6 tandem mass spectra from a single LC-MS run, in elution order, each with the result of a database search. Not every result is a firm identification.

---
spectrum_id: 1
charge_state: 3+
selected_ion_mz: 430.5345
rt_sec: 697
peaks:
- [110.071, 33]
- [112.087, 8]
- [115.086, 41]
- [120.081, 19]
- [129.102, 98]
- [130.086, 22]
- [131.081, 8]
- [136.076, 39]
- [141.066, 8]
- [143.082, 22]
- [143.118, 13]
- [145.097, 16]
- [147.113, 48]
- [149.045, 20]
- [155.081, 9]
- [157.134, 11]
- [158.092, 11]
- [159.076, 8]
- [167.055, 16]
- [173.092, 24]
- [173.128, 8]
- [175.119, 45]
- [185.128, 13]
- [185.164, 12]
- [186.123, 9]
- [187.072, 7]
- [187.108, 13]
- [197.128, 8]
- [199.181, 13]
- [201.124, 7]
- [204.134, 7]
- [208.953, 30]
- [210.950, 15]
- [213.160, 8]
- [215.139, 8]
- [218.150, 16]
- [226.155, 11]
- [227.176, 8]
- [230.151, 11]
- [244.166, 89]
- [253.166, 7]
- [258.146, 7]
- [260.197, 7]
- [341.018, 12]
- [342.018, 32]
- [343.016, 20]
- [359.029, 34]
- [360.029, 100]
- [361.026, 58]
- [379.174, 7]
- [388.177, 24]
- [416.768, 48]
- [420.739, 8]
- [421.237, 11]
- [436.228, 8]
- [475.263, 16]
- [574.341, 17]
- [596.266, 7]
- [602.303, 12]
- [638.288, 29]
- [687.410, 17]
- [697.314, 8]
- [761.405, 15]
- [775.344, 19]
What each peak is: 110.071 [imm. H], 112.087 [imm. R-NH3], 115.086 [a2], 120.081 [imm. F], 143.082 [b2], 158.092 [y1-NH3], 175.119 [y1], 379.174 [y6-H2O 2+], 388.177 [y6 2+], 436.228 [y3], 638.288 [y5], 775.344 [y6]
Candidate: AAEGSVHSDNFR - probable
Molecular formula: C53H80N18O20 | Calculated mass: 1288.5796 Da | Mass error: +1.6 ppm | Bonds covered: 5 of 11

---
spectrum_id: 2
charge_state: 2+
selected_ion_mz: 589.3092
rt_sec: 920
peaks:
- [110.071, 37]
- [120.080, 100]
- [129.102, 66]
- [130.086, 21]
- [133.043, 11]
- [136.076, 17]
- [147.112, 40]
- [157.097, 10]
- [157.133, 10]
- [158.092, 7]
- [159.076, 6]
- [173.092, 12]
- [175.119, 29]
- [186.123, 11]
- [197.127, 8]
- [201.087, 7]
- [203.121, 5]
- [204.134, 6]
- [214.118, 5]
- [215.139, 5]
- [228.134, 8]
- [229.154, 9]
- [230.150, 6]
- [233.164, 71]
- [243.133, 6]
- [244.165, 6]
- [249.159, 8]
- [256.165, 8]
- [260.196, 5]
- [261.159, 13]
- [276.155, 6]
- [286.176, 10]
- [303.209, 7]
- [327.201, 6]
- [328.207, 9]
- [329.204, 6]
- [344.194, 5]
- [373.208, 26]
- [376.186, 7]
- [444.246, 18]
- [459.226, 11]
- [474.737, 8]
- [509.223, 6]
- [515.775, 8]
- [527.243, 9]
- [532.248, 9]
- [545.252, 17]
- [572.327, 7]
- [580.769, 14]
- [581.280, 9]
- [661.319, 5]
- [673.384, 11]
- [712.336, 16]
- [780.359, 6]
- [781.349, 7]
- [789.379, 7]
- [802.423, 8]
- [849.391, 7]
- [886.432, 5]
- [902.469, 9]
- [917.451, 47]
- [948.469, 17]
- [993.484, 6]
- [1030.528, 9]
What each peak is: 120.080 [imm. F], 129.102 [y1-H2O], 130.086 [y1-NH3], 147.112 [y1], 230.150 [internal TK], 233.164 [a2], 261.159 [b2], 276.155 [y2], 373.208 [y3], 376.186 [b3], 444.246 [y4], 459.226 [y8 2+], 515.775 [y9 2+], 673.384 [y6], 802.423 [y7], 902.469 [b8], 917.451 [y8], 1030.528 [y9]
Candidate: FLDETKAPEK - secure
Molecular formula: C53H84N12O18 | Calculated mass: 1176.6027 Da | Mass error: +1.0 ppm | Bonds covered: 8 of 9

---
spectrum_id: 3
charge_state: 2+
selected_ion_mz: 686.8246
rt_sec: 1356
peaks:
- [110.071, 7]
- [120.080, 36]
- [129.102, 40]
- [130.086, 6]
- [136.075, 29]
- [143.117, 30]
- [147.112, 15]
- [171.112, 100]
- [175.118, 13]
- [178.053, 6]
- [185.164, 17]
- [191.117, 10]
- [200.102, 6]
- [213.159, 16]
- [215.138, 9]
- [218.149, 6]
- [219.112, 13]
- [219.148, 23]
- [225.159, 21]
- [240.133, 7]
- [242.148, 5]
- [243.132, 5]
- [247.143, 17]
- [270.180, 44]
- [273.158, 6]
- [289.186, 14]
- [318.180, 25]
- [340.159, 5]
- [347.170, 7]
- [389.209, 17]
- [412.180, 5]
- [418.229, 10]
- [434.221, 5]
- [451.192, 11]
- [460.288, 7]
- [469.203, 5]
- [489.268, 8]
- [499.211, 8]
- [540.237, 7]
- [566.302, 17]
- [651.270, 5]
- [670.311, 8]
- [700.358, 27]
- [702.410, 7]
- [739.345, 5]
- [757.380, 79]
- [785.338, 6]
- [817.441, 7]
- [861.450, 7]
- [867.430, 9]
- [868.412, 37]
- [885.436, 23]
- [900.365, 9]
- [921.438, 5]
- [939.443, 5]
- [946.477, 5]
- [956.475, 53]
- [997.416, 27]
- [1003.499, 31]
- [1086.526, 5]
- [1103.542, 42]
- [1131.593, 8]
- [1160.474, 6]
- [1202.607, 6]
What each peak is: 136.075 [imm. Y], 175.118 [y1], 185.164 [a2], 213.159 [b2], 499.211 [y9 2+], 670.311 [y6], 785.338 [y7], 900.365 [y8], 997.416 [y9], 1160.474 [y10]
Candidate: VLYPDDSTYSGR - probable
Molecular formula: C60H89N15O22 | Calculated mass: 1371.6307 Da | Mass error: +2.9 ppm | Bonds covered: 6 of 11

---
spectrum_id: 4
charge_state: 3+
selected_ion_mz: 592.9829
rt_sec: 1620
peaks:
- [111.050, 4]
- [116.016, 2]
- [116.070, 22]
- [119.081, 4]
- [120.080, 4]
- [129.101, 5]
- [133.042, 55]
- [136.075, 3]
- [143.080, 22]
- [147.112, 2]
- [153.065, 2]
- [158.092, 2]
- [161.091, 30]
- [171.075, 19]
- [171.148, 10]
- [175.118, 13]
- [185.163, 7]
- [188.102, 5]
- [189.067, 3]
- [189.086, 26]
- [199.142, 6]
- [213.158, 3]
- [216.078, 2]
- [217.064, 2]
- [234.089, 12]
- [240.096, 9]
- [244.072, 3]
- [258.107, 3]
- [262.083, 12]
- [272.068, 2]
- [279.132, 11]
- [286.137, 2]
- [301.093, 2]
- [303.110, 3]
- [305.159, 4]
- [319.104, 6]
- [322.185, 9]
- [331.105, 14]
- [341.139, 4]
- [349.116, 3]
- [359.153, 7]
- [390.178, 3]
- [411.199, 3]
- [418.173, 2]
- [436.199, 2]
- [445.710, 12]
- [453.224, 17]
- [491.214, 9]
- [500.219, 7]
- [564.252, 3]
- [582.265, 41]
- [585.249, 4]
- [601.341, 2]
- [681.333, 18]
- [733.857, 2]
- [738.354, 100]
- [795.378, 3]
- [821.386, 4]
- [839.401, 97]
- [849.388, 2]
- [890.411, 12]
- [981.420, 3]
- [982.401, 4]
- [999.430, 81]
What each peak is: 120.080 [imm. F], 158.092 [y1-NH3], 171.148 [a2], 175.118 [y1], 199.142 [b2], 601.341 [y5-CH4SO]
Candidate: VVLTGPSKDNTPM(ox)FVR - uncertain

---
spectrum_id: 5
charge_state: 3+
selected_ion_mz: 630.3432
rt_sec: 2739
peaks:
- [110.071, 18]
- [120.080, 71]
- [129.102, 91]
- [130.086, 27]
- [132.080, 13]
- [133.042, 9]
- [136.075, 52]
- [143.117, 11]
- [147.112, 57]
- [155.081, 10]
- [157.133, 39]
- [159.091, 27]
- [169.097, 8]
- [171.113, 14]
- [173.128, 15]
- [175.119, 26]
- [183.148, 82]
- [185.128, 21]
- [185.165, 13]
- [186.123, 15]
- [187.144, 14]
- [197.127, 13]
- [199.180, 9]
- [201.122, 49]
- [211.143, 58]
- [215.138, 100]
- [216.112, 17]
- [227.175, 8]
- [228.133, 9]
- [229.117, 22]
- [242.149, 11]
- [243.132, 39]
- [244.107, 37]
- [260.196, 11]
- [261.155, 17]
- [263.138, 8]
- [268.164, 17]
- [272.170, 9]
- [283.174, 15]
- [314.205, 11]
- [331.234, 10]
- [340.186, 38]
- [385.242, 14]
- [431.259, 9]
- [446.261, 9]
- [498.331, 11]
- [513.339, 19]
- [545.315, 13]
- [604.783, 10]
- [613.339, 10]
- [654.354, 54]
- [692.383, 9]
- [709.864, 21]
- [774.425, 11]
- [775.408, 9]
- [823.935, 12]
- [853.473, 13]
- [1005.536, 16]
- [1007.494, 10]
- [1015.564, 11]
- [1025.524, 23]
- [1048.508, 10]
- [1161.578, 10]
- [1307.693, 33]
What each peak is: 120.080 [imm. F], 129.102 [y1-H2O], 130.086 [y1-NH3], 147.112 [y1], 215.138 [a2], 243.132 [b2], 260.196 [y2], 283.174 [internal PGK], 314.205 [y3-NH3], 331.234 [y3], 340.186 [b3], 446.261 [y4], 654.354 [y12 2+], 709.864 [y13-H2O 2+], 775.408 [y14 2+], 823.935 [y15 2+], 1025.524 [y9], 1307.693 [y12]
Candidate: LEPLEPGKGFEFVDAIK - secure
Molecular formula: C89H137N19O26 | Calculated mass: 1887.9982 Da | Mass error: +5.1 ppm | Bonds covered: 8 of 16

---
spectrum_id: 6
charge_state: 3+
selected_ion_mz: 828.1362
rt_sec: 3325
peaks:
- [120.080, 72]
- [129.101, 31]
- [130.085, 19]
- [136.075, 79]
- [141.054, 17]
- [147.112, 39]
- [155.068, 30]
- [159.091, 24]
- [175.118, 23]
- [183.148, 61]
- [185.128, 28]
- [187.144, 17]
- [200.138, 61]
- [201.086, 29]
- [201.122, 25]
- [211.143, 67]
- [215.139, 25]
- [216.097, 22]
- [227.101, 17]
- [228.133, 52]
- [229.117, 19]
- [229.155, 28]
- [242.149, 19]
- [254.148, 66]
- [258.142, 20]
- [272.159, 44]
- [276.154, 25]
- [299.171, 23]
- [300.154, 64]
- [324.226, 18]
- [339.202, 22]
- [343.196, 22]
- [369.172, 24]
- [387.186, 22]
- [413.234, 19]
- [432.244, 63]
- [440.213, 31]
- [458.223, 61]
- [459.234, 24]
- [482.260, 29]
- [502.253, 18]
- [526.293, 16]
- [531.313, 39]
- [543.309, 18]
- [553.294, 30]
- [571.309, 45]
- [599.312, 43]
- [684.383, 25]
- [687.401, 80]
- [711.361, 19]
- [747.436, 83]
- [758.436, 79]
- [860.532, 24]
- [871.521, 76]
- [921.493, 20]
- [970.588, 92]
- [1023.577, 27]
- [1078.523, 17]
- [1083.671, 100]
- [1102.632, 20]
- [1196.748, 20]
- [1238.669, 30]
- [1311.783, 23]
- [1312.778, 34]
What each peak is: 129.101 [y1-H2O], 130.085 [y1-NH3], 136.075 [imm. Y], 147.112 [y1], 200.138 [a2], 228.133 [b2], 229.155 [y2-NH3], 299.171 [b3], 300.154 [internal LAD], 324.226 [internal IPL], 339.202 [internal PLQ], 387.186 [internal LADS], 711.361 [b7], 747.436 [y6], 921.493 [b9], 1023.577 [y8], 1238.669 [y10]
Candidate: NLADSPIPLPLISQYLPLQYVK - probable
Molecular formula: C118H188N26O32 | Calculated mass: 2481.3883 Da | Mass error: -0.6 ppm | Bonds covered: 8 of 21

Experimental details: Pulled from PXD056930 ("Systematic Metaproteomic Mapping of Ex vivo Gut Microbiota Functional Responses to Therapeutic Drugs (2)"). The sample: organism: human gut metagenome; material: feces (ex vivo cultured gut microbiota). The protease here was trypsin. MS2 spectra: HCD, acquired on Orbitrap Exploris 480.